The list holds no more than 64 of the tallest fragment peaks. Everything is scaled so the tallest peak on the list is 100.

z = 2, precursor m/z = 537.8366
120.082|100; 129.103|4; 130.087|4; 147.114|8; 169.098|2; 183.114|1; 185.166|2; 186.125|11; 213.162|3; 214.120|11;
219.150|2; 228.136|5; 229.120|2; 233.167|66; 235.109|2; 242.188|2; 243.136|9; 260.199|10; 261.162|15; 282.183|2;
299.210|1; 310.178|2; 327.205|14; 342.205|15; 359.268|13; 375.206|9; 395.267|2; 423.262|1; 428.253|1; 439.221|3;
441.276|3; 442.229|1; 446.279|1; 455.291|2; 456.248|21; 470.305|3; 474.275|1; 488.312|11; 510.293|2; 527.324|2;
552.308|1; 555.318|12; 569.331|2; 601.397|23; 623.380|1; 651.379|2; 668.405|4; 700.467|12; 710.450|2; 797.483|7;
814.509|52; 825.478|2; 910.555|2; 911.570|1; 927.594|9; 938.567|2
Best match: FLNVLEVLK [confident, 99%]
Modified residues: none
Molecular formula: C52H87N11O13
Monoisotopic mass: 1073.6485 Da
Error: +9.5 ppm
Share of listed intensity explained: 89%
Organism: Homo sapiens
Precursor neutral mass: 1073.659 Da
Stretches of unproven order: none
Annotation: 120.082 [F immonium], 233.167 [a2], 814.509 [y7], 601.397 [y5], 456.248 [int(NVLE)], 261.162 [b2], 342.205 [int(VLE)], 327.205 [int(LNV)], 359.268 [y3], 700.467 [y6], 488.312 [y4], 186.125 [int(NV-CO)], 214.120 [int(NV)], 260.199 [y2], 375.206 [b3], 243.136 [int(LE)], 927.594 [y8], 147.114 [y1], 797.483 [y7-NH3], 228.136 [int(LN)], 129.103 [y1-H2O], 130.087 [y1-NH3], 213.162 [int(VL)], 441.276 [int(VLEV)], 470.305 [y4-H2O], 242.188 [y2-H2O], 455.291 [y8-H2O^2], 185.166 [int(VL-CO)], 910.555 [b8-H2O], 229.120 [int(EV)], 446.279 [a4], 474.275 [b4]

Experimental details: Material from Homo sapiens was analysed. Fragmentation by HCD.